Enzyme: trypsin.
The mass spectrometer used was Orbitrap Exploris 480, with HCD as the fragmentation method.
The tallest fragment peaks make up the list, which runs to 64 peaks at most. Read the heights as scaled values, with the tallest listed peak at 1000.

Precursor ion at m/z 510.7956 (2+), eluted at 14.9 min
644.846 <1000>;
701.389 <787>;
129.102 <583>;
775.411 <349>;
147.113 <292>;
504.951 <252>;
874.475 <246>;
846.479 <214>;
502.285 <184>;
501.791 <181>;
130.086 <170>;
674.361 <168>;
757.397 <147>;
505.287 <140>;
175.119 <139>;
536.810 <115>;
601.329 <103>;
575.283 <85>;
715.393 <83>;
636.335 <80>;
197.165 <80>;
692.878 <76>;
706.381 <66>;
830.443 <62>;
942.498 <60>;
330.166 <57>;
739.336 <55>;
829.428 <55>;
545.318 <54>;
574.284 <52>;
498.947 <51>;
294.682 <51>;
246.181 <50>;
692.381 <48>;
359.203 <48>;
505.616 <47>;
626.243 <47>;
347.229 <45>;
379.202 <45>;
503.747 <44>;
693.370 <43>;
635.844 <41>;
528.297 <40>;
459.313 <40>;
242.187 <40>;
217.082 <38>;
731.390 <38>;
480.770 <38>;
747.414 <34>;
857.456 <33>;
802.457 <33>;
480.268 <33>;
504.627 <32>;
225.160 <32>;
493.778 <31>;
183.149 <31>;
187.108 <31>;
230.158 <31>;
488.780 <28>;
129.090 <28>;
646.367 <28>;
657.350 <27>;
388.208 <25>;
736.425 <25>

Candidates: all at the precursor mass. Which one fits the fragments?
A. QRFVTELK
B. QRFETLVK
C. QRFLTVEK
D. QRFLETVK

D, namely QRFLETVK. Matched fragment ions of the b and y series: 3 for A, 6 for B, 5 for C and 9 for D.

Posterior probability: 99%
Fragment matches:
- 147.11: y1
- 246.18: y2
- 347.23: y3
- 736.43: y6
- 545.32: b4
- 674.36: b5
- 775.41: b6
- 388.21: b6(2+)
- 874.48: b7
- 129.10: y1-H2O
- 130.09: y1-NH3
- 528.30: b4-NH3
- 757.40: b6-H2O
- 379.20: b6-H2O(2+)
- 857.46: b7-NH3
- 646.37: a5
- 747.41: a6
- 846.48: a7
- 501.79: p-H2O(2+)
- 502.29: p-NH3(2+)
- 330.17: int ETV